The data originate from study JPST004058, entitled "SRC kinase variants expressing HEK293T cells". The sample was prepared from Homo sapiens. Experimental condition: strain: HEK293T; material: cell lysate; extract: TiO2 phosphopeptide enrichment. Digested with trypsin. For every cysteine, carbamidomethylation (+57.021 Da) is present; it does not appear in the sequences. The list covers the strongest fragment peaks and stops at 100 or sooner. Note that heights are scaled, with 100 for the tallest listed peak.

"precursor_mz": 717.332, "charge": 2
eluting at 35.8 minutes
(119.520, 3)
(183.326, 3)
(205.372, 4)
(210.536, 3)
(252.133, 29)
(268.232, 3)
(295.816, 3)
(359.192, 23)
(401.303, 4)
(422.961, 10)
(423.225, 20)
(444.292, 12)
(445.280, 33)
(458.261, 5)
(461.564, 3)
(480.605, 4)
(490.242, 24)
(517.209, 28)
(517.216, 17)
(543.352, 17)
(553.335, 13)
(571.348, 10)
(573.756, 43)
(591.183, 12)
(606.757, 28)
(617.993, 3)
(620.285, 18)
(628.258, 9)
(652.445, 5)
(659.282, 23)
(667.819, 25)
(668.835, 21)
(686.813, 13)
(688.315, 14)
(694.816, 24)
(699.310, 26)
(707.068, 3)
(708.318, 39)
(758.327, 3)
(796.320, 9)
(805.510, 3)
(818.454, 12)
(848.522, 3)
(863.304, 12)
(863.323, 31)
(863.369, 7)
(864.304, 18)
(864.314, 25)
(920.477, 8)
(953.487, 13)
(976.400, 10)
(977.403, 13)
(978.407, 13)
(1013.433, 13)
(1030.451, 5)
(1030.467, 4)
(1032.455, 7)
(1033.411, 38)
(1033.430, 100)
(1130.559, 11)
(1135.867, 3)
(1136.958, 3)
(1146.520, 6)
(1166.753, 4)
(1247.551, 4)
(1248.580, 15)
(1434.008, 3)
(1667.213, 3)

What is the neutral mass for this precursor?
1432.649 Da, obtained as 2 × (m/z − 1.00728).

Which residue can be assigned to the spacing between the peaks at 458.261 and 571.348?
The observed gap, 113.087, agrees with the residue mass of leucine or isoleucine (L/I), 113.084.

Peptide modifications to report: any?
Modified: yes (phosphorylation on Y7).

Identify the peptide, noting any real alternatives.
VSTLGLY[Phospho]MEANR
Conf.: 99%
Alternative assignments: none close

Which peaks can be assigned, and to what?
620.29 [y5] | 863.30 [y6] | 976.40 [y7] | 1033.41 [y8] | 517.21 [y8++] | 1146.52 [y9] | 573.76 [y9++] | 1247.55 [y10] | 458.26 [b5] | 571.35 [b6] | 659.28 [y11-NH3++] | 553.34 [b6-H2O] | 543.35 [a6] | 708.32 [parent-H2O++] | 359.19 [internal-STLG] | 977.40 [y7 iso1] | 978.41 [y7 iso2]

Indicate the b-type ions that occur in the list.
b5 and b6.